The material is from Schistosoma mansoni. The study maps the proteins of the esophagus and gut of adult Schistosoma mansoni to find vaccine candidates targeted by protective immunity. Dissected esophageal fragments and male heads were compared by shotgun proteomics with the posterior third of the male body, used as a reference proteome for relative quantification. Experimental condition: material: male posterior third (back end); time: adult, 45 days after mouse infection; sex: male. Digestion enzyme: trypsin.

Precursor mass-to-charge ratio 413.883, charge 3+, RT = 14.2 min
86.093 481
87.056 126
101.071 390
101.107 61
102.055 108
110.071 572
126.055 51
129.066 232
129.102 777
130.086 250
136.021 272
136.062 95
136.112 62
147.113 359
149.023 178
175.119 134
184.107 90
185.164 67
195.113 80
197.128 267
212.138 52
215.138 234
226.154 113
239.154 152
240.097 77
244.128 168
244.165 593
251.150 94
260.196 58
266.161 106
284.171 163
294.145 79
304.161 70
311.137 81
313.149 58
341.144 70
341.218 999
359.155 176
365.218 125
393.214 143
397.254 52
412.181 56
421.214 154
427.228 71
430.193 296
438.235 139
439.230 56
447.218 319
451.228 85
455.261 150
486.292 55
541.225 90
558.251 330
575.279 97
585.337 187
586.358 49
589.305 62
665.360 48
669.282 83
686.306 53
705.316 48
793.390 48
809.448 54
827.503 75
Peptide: KDDAQQVNPPK
Probability correct: 0.99
Other contenders: -
Mods: none | Molecular formula: C52H86N16O19 | Matched intensity: 50% | Bond coverage: 9 of 10 | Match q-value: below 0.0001
Peak assignments:
87.056  imm N
101.071  imm Q
101.107  a1
129.102  y1-H2O
130.086  y1-NH3
147.113  y1
226.154  y2-H2O
244.128  b2
244.165  y2
341.144  b3-H2O
341.218  y3
359.155  b3
412.181  b4-H2O
427.228  internal AQQV
430.193  b4
438.235  y4-NH3
439.230  internal QVNP
455.261  y4
541.225  b5-NH3
558.251  b5
665.360  y6-NH3
669.282  b6-NH3
686.306  b6